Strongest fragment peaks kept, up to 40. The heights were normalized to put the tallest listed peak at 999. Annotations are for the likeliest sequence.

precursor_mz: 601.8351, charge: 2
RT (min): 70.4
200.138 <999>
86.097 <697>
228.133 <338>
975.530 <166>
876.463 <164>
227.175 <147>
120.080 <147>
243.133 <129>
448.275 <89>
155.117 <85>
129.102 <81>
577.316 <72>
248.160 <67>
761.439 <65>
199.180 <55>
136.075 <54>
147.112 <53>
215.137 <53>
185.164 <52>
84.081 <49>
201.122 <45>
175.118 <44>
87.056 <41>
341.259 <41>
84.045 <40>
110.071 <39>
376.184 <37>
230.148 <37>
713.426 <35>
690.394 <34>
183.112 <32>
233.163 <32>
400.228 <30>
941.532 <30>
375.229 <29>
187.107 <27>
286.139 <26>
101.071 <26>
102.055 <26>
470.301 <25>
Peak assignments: y1 +K 147.112, y2 +T 248.160, y4 +SL 448.275, y5 +E 577.316, y6 +I 690.394, y7 +A 761.439, y8 +D 876.463, y9 +V 975.530, b2 +[Carbamidomethyl]-GL 228.133, y1-H2O 129.102, y2-H2O 230.148, a1 87.056, a2 200.138, internal-SL-H2O 183.112, internal-SL 201.122, internal-LT 215.137, internal-IE 243.133, internal-VDA 286.139, immonium E-H2O 84.045, immonium K-NH3 84.081, immonium L/I 86.097, immonium E 102.055
Sequence: [Carbamidomethyl]-GLVDAIESLTK
How sure: likely
Precursor neutral mass: 1201.656 Da

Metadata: The sample was taken from Phaeodactylum tricornutum. Sample details: material: cells. Proteins were subjected to digestion with trypsin. MS used: Q Exactive Plus.